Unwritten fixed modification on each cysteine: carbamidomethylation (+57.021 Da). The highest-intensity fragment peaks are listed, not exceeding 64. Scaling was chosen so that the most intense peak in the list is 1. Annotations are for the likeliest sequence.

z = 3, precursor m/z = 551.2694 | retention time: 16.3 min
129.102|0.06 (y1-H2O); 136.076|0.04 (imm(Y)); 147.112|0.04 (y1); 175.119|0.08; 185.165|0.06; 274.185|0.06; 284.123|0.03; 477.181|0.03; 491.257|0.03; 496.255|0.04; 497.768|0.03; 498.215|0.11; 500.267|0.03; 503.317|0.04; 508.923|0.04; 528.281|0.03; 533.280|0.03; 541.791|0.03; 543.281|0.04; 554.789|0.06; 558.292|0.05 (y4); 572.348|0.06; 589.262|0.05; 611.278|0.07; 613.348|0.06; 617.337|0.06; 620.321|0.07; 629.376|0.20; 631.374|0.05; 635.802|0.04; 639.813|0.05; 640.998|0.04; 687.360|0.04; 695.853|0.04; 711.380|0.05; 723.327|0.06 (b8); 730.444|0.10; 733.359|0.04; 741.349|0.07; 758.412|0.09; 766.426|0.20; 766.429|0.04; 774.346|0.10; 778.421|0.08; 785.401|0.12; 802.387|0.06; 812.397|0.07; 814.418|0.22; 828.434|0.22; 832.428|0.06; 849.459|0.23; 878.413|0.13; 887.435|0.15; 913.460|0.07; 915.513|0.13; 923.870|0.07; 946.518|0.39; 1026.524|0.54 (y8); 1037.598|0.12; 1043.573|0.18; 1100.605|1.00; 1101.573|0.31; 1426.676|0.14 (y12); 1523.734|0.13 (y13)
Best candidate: GAPGEVDPDKQYTFK
Est. probability: 90%
Mods: none | Error: -1.6 ppm | Explained intensity: 15% | Bond coverage: 6 of 14 | Organism: Chlamydomonas reinhardtii | Residues the ladder does not order: G1-A2, G4-D7, D9-Q11, Y12-F14
Further peaks fit a co-eluting peptide: GVTDVQLATAK, 2+, precursor 551.81. Ions: y5 503.32, y6 631.37, y7 730.44, y9 946.52

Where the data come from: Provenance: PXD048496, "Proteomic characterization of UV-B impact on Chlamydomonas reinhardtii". Organism of origin: Chlamydomonas reinhardtii. Sample conditions: material: cells, membrane-enriched pellet; treatment: UV-B; time: 16 h; medium: High Salt Medium. The digesting enzyme was trypsin. Instrument = Q Exactive HF.